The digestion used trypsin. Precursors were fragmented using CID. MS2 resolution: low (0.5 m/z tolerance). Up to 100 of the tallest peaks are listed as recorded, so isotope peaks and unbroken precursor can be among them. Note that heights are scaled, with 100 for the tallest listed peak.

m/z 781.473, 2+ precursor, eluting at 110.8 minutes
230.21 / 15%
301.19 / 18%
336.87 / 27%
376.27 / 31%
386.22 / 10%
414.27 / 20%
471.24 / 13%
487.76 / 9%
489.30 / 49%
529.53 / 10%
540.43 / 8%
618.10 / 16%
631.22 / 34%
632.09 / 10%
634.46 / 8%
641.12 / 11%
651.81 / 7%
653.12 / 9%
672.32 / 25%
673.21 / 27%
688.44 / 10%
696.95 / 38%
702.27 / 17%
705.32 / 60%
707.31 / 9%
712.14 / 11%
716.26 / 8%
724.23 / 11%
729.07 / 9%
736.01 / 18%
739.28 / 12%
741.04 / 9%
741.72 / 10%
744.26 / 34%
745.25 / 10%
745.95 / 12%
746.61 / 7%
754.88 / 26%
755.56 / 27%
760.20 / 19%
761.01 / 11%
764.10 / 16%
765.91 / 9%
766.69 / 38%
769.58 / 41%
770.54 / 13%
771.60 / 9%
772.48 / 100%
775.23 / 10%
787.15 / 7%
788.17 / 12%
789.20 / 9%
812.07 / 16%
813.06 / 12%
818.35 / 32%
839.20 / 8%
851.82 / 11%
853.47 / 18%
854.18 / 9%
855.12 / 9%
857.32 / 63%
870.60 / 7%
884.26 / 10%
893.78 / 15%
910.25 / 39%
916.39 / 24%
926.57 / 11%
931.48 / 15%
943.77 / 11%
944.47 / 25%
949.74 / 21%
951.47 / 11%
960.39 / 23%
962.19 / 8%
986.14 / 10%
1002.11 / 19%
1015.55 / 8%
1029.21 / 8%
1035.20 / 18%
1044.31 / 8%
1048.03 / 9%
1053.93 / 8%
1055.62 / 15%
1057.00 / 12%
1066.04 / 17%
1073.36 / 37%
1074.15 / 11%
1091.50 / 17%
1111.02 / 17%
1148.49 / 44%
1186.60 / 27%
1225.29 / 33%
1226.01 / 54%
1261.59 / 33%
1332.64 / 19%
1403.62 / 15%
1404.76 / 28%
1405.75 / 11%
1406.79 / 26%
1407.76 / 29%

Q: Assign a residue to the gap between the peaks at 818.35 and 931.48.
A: The spacing comes out at 113.13. That corresponds to leucine or isoleucine (L/I), residue mass 113.08.

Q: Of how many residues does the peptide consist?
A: 10 amino acid residues.

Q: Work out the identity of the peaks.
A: 376.27 y1 +K(+229.16); 489.30 y2 +L; 705.32 y4 +SE; 818.35 y5 +L; 931.48 y6 +I; 1091.50 y7 +C(+57.02); 1148.49 y8 +G; 1261.59 y9 +L; 301.19 b1 +(+229.16)-A; 414.27 b2 +L; 631.22 b4 +GC(+57.02); 744.26 b5 +I; 857.32 b6 +L; 944.47 b7 +S; 1073.36 b8 +E; 1186.60 b9 +L; 386.22 a2; 471.24 b3 or y2-H2O; 772.48 precursor-H2O++; 632.09 b4 iso1; 745.25 b5 iso1

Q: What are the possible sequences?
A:
#1 (+229.16)-ALGC(+57.02)ILSELK(+229.16) | confident, 99%

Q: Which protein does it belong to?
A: SWI/SNF-related matrix-associated actin-dependent regulator of chromatin subfamily A containing DEAD/H box 1 (Smarcad1, Q04692), residues 853 to 862.